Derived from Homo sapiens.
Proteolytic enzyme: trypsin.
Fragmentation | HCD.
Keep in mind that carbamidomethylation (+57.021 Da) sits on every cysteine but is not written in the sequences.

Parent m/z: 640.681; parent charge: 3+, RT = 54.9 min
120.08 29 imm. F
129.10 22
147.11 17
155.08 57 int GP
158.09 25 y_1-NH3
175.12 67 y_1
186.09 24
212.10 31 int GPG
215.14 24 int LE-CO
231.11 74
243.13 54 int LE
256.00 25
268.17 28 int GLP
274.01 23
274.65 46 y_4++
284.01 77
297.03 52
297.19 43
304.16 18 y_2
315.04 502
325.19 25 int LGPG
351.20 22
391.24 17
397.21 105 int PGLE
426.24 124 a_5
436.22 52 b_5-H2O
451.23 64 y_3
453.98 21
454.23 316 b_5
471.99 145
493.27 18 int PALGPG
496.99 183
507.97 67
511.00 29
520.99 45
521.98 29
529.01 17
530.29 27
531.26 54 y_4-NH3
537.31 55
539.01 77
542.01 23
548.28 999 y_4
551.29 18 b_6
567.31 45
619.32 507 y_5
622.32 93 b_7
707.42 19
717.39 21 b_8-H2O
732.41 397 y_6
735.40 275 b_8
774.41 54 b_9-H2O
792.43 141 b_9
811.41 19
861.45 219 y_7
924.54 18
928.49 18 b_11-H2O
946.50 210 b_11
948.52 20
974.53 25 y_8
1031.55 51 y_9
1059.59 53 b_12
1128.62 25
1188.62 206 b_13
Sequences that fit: {"APDGLPALGPGLELAPFER": "secure, 98%"}
Mods: none | Chemical formula: C88H138N22O26 | Backbone bonds with an ion: 14 of 18 | From protein: Glycoprotein endo-alpha-1,2-mannosidase-like protein (MANEAL, Q5VSG8) | Taxon: Homo sapiens